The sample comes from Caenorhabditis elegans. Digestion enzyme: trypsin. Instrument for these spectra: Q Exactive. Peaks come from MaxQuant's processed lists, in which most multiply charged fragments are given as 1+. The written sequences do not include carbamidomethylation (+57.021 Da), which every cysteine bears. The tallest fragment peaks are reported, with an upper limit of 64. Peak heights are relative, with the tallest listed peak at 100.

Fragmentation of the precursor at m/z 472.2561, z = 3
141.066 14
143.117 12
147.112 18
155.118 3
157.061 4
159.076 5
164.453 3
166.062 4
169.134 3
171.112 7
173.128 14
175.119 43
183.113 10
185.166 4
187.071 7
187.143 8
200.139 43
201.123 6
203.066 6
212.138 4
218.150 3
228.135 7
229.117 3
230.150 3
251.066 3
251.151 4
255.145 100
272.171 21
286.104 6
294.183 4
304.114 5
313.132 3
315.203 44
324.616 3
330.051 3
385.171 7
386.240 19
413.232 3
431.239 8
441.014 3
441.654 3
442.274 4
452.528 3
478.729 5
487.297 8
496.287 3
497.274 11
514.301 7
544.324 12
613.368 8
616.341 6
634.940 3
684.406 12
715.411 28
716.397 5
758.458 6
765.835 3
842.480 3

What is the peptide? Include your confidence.
SDTVVASAAVQAPAK
Probability: 99%

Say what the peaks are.
147.112 = y1; 218.150 = y2; 315.203 = y3; 386.240 = y4; 514.301 = y5; 613.368 = y6; 684.406 = y7; 842.480 = y9; 203.066 = b2; 304.114 = b3; 200.139 = y2-H2O; 201.123 = y2-NH3; 497.274 = y5-NH3; 413.232 = y9-NH3(2+); 286.104 = b3-H2O; 385.171 = b4-H2O

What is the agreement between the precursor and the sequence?
+0.1 ppm, based on a calculated m/z of 472.2561.

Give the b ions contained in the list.
b2 and b3.

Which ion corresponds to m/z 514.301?
Ion y5 is the peak at m/z 514.301: the last 5 residues (QAPAK), charge 1+.

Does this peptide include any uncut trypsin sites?
Missed cleavages: none.